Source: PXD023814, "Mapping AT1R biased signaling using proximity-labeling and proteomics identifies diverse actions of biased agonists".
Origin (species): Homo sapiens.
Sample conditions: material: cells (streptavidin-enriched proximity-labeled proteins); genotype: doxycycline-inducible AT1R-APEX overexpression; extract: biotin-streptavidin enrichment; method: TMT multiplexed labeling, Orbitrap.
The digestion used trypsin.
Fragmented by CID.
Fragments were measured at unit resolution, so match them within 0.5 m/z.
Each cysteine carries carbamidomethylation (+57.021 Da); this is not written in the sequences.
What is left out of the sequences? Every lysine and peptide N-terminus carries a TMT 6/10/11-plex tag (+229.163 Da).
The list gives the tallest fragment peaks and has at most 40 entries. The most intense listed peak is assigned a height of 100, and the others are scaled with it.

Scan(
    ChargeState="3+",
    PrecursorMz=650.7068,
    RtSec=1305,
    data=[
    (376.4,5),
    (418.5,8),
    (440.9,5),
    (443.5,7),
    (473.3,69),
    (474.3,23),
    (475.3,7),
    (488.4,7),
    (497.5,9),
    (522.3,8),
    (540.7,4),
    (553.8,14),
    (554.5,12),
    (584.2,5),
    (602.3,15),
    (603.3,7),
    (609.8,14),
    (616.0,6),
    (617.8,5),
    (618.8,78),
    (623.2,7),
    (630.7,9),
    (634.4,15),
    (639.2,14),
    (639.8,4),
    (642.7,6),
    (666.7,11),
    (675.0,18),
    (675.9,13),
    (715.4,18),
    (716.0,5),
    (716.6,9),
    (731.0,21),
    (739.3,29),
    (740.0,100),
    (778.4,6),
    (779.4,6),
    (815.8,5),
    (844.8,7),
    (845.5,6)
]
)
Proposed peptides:
- NVPTHTNLELEPK - 0.99
Elemental formula: C81[13C]8H146N20[15N]2O26; Backbone bonds with an ion: 6 of 12; Residues the ladder does not order: N1-H5, T6-N7, P12-K13
Ion assignments:
y2: 473.3
y2 13C: 474.3
b7^2: 497.5
b3-H2O: 522.3
b8^2: 553.8
y3: 602.3
y3 13C: 603.3
b9-NH3^2 or b9-H2O^2: 609.8
b10^2: 675.0
y4: 715.4
b11^2: 739.3
b5: 778.4